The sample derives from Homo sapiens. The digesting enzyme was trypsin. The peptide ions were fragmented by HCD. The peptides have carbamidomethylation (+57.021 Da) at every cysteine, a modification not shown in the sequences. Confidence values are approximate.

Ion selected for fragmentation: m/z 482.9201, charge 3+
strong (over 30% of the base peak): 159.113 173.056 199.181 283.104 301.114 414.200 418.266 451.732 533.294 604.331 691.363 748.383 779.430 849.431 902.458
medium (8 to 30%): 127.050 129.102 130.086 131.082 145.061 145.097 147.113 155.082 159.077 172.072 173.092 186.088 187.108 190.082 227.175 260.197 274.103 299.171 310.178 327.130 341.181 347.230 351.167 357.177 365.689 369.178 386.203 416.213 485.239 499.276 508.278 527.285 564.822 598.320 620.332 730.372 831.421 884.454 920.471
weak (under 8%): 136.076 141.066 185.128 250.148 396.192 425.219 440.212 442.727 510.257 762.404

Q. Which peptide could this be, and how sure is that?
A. DGQLIATGSADASIK (99%)

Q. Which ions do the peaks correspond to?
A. y8 (748.38), b3 (301.11), y5 (533.29), y6 (604.33), y7 (691.36), b4 (414.20), y4 (418.27), y10-H2O (902.46), y10-H2O²⁺ (451.73), y9 (849.43), int LI-CO (199.18), b2 (173.06), b3-H2O (283.10), a2 (145.06), y1 (147.11), y10 (920.47), b5 (527.29), y3 (347.23), int TG (159.08), y9-H2O²⁺ (416.21), y8-H2O (730.37), int GQ (186.09), int LI (227.18), y9-H2O (831.42), int GQL (299.17), y1-H2O (129.10), int AT (173.09), int TG-CO (131.08), y8-H2O²⁺ (365.69), b6 (598.32), y11-H2O²⁺ (508.28), y2 (260.20), y1-NH3 (130.09), int AT-CO (145.10), a4 (386.20), y12-H2O²⁺ (564.82), int AT-H2O (155.08), int SAD (274.10), b5-NH3 (510.26), int TG-H2O (141.07), b4-H2O (396.19), int IA (185.13), y9²⁺ (425.22)